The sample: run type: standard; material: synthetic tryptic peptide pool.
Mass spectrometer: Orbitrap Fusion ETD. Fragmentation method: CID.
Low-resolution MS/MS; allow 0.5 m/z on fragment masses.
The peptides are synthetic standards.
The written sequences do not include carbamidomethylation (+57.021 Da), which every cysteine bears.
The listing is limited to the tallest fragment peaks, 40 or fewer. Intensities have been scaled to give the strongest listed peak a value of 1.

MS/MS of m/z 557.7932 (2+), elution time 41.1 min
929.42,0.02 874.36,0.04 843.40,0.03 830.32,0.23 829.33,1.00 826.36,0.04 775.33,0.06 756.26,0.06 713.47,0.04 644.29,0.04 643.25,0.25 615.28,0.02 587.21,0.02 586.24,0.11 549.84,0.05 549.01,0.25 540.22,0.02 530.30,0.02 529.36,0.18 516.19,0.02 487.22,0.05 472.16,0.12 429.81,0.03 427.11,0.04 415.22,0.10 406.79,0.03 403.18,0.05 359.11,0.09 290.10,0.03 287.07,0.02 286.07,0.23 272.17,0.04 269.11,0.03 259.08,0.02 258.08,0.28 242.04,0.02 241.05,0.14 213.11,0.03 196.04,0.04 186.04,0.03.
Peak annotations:
272.17 y2
359.11 y3
829.33 y8
415.22 y8++
286.07 b2
756.26 b7
843.40 b8
258.08 a2
615.28 a6
472.16 b3 or y4
529.36 y5 or b4
586.24 y6 or b5
643.25 y7 or b6
549.01 precursor-H2O++
830.32 y8 iso1
Possible identities: {"WVWGGGLSPR": "99%"}
Mods: none
Calculated monoisotopic mass: 1113.5720 Da
Explained intensity: 76%
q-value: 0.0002
Order taken from the database: W1-V2, W3-L7, P9-R10